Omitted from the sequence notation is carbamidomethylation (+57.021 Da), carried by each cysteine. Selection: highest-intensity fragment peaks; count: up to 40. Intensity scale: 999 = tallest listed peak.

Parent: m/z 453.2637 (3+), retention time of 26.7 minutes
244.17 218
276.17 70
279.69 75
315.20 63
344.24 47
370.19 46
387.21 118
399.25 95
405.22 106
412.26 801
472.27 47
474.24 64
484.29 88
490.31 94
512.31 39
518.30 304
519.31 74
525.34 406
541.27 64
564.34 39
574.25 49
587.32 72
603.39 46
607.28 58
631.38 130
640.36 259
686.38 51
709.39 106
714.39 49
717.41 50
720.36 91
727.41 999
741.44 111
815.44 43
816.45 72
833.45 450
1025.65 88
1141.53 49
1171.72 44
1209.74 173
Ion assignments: y2 = 244.17 | y3 = 315.20 | y4 = 412.26 | y5 = 525.34 | y6 = 640.36 | y7 = 727.41 | b2 = 276.17 | b3 = 405.22 | b4 = 518.30 | b5 = 631.38 | b7 = 833.45 | y7-H2O = 709.39 | b3-H2O = 387.21 | b7-H2O = 815.44 | a4 = 490.31 | a5 = 603.39
Top candidate: FKELISDLPAPK
How sure: 0.99
Mods: none; Chemical formula: C64H104N14O18; Matched intensity: 72%; Cleavages seen: 9 of 11; Measured neutral mass: 1356.769 Da

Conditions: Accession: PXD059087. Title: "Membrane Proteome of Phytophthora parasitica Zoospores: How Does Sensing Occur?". Sample from Phytophthora nicotianae. Conditions of this sample: material: zoospore flagella membrane fraction; time: zoospore stage; medium: V8 liquid medium, then 2% water agar for 7 days, zoospores released in water; extract: membrane-enriched (Mem-PER), SDS-PAGE gel band in-gel tryptic digest. The digestion used trypsin. The instrument was timsTOF Pro.